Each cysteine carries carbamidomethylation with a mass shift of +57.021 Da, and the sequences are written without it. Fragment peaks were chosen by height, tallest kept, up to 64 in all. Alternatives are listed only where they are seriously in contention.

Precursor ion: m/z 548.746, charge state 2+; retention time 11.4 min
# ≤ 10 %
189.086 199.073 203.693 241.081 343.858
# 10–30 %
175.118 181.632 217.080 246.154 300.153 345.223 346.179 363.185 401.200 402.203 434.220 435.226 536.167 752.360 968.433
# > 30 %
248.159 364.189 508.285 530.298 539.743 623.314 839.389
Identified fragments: 175.118 y1 +R, 246.154 y2 +A, 345.223 y3 +V, 508.285 y4 +Y, 623.314 y5 +D, 752.360 y6 +E, 839.389 y7 +S, 968.433 y8 +E, 241.081 b2-NH3, 539.743 precursor-H2O++, 189.086 int ES-CO, 199.073 int ES-H2O, 217.080 int ES
Peptide call: QESEDYVAR, high
Modified residues: none
Theoretical neutral mass: 1095.4833 Da
Intensity explained: 52%
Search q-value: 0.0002
Species: Saccharomyces cerevisiae
Residues the ladder does not order: none

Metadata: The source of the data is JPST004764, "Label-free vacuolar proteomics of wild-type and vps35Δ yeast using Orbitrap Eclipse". Species sampled: Saccharomyces cerevisiae. Sample conditions: strain: BY4741; material: isolated vacuoles; genotype: vps35 deletion; time: stationary phase. The protein sample was treated with trypsin for digestion. Data were collected with HCD fragmentation on Orbitrap Eclipse.